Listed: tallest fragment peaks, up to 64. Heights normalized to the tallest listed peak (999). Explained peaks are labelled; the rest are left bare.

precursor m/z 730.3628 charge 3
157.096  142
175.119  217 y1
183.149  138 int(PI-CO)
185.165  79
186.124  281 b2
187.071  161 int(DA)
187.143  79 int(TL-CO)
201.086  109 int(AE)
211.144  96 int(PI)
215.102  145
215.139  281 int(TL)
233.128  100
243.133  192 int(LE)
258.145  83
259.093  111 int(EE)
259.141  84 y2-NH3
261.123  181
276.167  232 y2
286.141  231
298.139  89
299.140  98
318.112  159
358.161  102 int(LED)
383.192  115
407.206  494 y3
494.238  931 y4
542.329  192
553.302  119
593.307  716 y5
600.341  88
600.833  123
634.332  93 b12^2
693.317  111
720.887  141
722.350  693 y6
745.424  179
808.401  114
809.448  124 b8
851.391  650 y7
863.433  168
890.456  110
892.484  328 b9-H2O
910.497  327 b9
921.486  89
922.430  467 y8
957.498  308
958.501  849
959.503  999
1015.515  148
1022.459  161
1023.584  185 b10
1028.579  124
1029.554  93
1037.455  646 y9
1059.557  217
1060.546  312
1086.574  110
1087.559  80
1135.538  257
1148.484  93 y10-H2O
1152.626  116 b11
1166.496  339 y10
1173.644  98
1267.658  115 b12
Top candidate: GKPILNDATLEDAEEVSMTR (prob. 0.99)
Mods: none
Molecular formula: C91H153N25O35S
Share of listed intensity explained: 56%
Protein match: Damage-control phosphatase ARMT1-like metal-binding domain-containing protein (aq_893, O67042)
Position in protein: 182-201
Protein's organism: Aquifex aeolicus
Observed mass: 2188.067 Da

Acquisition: Origin (species): Aquifex aeolicus. Experimental condition: strain: VF5; material: cells; medium: SME mineral medium with thiosulfate under H2/CO2; time: late exponential phase; extract: total protein extract (5% SDS), S-Trap digestion. Digested with trypsin. Mass spectrometer Q Exactive, fragmentation HCD.